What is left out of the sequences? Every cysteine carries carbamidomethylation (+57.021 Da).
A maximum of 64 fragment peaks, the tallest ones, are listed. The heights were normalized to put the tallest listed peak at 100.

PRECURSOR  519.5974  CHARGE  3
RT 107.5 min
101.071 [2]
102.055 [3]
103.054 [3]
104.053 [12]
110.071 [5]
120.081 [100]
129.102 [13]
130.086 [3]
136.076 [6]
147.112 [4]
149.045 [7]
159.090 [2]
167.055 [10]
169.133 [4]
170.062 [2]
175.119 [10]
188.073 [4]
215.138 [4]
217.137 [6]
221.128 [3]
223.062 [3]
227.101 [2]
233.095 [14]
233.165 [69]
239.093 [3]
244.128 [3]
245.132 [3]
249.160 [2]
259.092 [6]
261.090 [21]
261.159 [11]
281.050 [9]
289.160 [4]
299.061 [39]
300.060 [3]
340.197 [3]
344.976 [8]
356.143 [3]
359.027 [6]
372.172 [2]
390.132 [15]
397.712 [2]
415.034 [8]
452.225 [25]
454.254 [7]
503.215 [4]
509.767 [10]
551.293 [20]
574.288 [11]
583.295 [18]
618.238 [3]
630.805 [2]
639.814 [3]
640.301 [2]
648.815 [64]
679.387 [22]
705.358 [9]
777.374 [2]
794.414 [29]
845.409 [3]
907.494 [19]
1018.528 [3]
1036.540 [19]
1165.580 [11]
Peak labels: 120.081 = Imm-F, 233.165 = a2, 648.815 = y10²⁺, 794.414 = y6, 452.225 = y3, 679.387 = y5, 261.090 = int. ME, 551.293 = y4, 1036.540 = y8, 907.494 = y7, 583.295 = y9²⁺, 390.132 = int. MEE, 233.095 = int. ME-CO, 104.053 = Imm-M, 261.159 = b2, 574.288 = y9-H2O²⁺, 1165.580 = y9, 509.767 = y8-H2O²⁺, 175.119 = y1, 705.358 = y11²⁺, 454.254 = y7²⁺, 217.137 = int. IM-CO, 259.092 = int. EE, 136.076 = Imm-Y, 289.160 = y2, 503.215 = int. IMEE, 102.055 = Imm-E, 340.197 = y5²⁺, 245.132 = int. IM, 1018.528 = y8-H2O, 244.128 = int. DK, 639.814 = y10-H2O²⁺, 397.712 = y6²⁺, 640.301 = y10-NH3²⁺
Peptide candidates:
- FIMEELDKVYNR [secure]
Modified residues: none | Elemental formula: C70H109N17O21S | Error: -0.1 ppm | Intensity explained: 78% | Bond coverage: 11 of 11 | Protein's organism: Mus musculus | Measured neutral mass: 1555.770 Da

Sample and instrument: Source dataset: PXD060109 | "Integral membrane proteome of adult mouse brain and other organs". The sample material stems from Mus musculus. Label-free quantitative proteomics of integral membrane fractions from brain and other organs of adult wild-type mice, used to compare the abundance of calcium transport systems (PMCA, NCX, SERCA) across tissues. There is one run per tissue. Experimental condition: genotype: wild type; material: intestine; extract: integral membrane fraction (carbonate-extracted); time: adult. Protease for the digest: trypsin.